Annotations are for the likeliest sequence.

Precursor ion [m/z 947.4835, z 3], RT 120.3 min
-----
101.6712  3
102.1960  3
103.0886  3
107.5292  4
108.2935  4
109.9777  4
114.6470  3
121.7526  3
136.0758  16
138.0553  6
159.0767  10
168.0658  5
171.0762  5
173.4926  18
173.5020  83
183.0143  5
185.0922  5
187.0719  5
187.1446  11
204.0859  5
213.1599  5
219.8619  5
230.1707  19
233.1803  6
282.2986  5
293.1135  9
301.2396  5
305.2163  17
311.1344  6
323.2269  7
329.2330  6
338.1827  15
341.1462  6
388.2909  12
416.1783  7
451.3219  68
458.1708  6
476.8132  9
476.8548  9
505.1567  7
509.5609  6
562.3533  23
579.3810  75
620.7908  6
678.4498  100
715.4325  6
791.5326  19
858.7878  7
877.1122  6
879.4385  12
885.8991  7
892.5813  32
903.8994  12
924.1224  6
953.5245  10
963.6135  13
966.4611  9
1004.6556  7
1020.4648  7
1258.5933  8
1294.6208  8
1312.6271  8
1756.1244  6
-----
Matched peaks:
  451.3219 y1
  579.3810 y2
  678.4498 y3
  791.5326 y4
  892.5813 y5
  963.6135 y6
  159.0767 b2
  953.5245 b7
  1312.6271 b10
  903.8994 b14++
  562.3533 y2-NH3
  416.1783 b5-H2O
  1294.6208 b10-H2O
  187.0719 internal DA
  213.1599 internal IV
  293.1135 internal YE
  136.0758 Y immonium
  305.2163 whole tag
Top candidate: TGSTSSK[TMTpro]EDDYESDAATIVQK[TMTpro]
Confidence in the match: near certain
Other candidates: nothing close
Calculated mass: 2839.4220 Da | Share of listed intensity explained: 53% | Cleavages seen: 10 of 20 | Protein match: E3 ubiquitin-protein ligase UBR4 (Ubr4, A2AN08) | Measured neutral mass: 2839.429 Da | Stretches of unproven order: T1-G2, S3-K7, E8-D10, Y11-D14

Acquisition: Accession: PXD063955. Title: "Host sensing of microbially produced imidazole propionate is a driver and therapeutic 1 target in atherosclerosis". Species: Mus musculus. Digestion: trypsin. Peptides were fragmented with HCD and the spectra were recorded on Orbitrap Fusion.